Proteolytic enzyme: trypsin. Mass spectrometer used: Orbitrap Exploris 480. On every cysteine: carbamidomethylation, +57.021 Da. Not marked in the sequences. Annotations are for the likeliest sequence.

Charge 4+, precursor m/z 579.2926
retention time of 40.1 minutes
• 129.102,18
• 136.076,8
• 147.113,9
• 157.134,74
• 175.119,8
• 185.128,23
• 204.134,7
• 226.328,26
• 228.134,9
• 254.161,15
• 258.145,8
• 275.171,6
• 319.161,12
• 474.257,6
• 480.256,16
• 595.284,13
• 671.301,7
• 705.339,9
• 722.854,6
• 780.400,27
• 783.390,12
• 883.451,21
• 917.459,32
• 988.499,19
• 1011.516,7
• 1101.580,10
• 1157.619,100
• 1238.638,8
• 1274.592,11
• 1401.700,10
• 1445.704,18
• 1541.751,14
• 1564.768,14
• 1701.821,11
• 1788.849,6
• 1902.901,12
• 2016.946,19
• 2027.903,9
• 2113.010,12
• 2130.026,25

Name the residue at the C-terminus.
R, arginine.

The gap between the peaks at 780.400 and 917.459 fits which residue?
The observed gap, 137.059, agrees with the residue mass of histidine (H), 137.059.

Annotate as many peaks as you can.
immonium Y (136.08); a2 (157.13); y1 (175.12); b2 (185.13); int(LN) (228.13); y4 (480.26); y5 (595.28); y7 (780.40); y8 (917.46); y9 (988.50); y10 (1101.58); y11 (1238.64); y12 (1401.70); y13 (1564.77); y14 (1701.82); y15 (1788.85); y16 (1902.90); y17 (2016.95); y18-NH3 (2113.01); y18 (2130.03)

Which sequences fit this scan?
{"ALLNNSHYYHLAHGKDFASR": 0.99}

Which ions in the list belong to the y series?
y1, y4, y5, y7, y8, y9, y10, y11, y12, y13, y14, y15, y16, y17 and y18.